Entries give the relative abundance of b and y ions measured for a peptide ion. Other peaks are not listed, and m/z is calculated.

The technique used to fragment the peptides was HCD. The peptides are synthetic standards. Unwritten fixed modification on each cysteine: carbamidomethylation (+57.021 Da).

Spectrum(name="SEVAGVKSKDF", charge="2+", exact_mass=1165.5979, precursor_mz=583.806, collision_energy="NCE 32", mzs=[166.0863, 217.0819, 281.1132, 316.1503, 387.1874, 390.7162, 409.2082, 426.2347, 444.2089, 475.7689, 496.2402, 501.2667, 540.2902, 543.2773, 624.3351, 723.4036, 758.4043, 780.4250, 851.4622, 886.4993, 950.5306, 1001.5262], intensities=[7, 100, 10, 33, 5, 5, 6, 17, 5, 29, 14, 13, 4, 2, 22, 6, 3, 38, 52, 4, 23, 4], label=["y1", "b2", "y2", "b3", "b4", "y7 2+", "y3", "y8 2+", "b5", "y9 2+", "y4", "b10 2+", "y10 2+", "b6", "y5", "y6", "b8", "y7", "y8", "b9", "y9", "b10"])

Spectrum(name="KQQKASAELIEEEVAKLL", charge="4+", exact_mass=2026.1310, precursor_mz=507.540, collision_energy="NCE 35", mzs=[132.1019, 222.6627, 245.1860, 257.1608, 272.1969, 371.7140, 373.2809, 385.2194, 436.2352, 444.3181, 492.7773, 513.3143, 543.3865, 549.3193, 584.3515, 613.8406, 671.3835, 672.4291, 678.3619, 742.4206, 742.8832, 792.4174, 801.4716, 871.4632, 930.5142, 984.5472, 1097.6313, 1226.6740], intensities=[24, 1, 18, 6, 12, 3, 31, 15, 27, 63, 100, 7, 29, 28, 6, 22, 5, 15, 14, 4, 8, 1, 7, 10, 2, 15, 4, 1], label=["y1", "y4 2+", "y2", "b2", "y5 2+", "b7 2+", "y3", "b3", "b8 2+", "y4", "b9 2+", "b4", "y5", "b10 2+", "b5", "b11 2+", "b6", "y6", "b12 2+", "b7", "b13 2+", "b14 2+", "y7", "b8", "y8", "b9", "b10", "b11"])

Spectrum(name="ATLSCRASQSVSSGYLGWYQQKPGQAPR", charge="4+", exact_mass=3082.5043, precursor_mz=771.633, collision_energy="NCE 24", mzs=[173.0921, 175.1190, 272.1717, 343.2088, 488.2375, 531.7535, 581.2877, 586.8122, 624.8037, 625.3416, 679.8518, 689.3399, 708.3625, 760.3770, 764.9046, 778.3621, 846.4363, 874.9470, 904.4418, 918.4630, 933.4525, 961.9790, 971.1471, 975.4677, 1011.5132, 1055.0293, 1062.4996, 1161.5681, 1162.5746], intensities=[12, 3, 3, 3, 8, 23, 4, 5, 6, 20, 8, 4, 62, 14, 29, 6, 11, 35, 5, 32, 14, 100, 16, 7, 10, 6, 10, 9, 6], label=["b2", "y1", "y2", "y3", "b9 2+", "b10 2+", "b11 2+", "y10 2+", "b12 2+", "y6", "y11 2+", "b6", "y12 2+", "b7", "y13 2+", "b15 2+", "y14 2+", "y15 2+", "y24 3+", "y16 2+", "y25 3+", "y17 2+", "y26 3+", "b9", "y18 2+", "y19 2+", "b10", "b11", "y21 2+"])

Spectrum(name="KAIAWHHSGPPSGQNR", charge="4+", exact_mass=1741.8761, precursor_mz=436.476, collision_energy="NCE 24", mzs=[175.1190, 200.1394, 289.1619, 329.6670, 330.1752, 362.5262, 378.1934, 417.2205, 422.7325, 423.8878, 442.8949, 466.2485, 474.2419, 494.7592, 543.2856, 561.2739, 635.3280, 658.3267, 663.8387], intensities=[4, 2, 11, 3, 8, 10, 6, 16, 3, 6, 4, 4, 32, 100, 28, 36, 4, 22, 2], label=["y1", "b2", "y2", "y6 2+", "b9 3+", "b10 3+", "y7 2+", "y3", "b7 2+", "b12 3+", "b13 3+", "b8 2+", "y4", "b9 2+", "b10 2+", "y5", "b12 2+", "y6", "b13 2+"])

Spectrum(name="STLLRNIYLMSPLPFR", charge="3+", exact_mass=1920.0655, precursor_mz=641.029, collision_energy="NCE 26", mzs=[175.1190, 189.0870, 210.1237, 315.1921, 322.1874, 358.7081, 399.7452, 419.2401, 424.2284, 481.2769, 532.3242, 537.8190, 571.3562, 603.3392, 629.3770, 646.8552, 685.3992, 716.4090, 753.9161, 798.4832, 810.4581, 847.4495, 867.0002, 960.5335, 961.5466, 1074.6306, 1123.5969, 1205.6711, 1292.7031], intensities=[3, 4, 1, 23, 1, 14, 8, 25, 2, 13, 7, 12, 2, 3, 100, 4, 7, 64, 3, 27, 3, 52, 10, 18, 50, 43, 5, 12, 6], label=["y1", "b2", "y3 2+", "y5 2+", "y2", "y6 2+", "b7 2+", "y3", "y7 2+", "b8 2+", "y4", "b9 2+", "b5", "b10 2+", "y5", "b11 2+", "b6", "y6", "y12 2+", "b7", "y13 2+", "y7", "y14 2+", "y8", "b8", "b9", "y9", "b10", "b11"])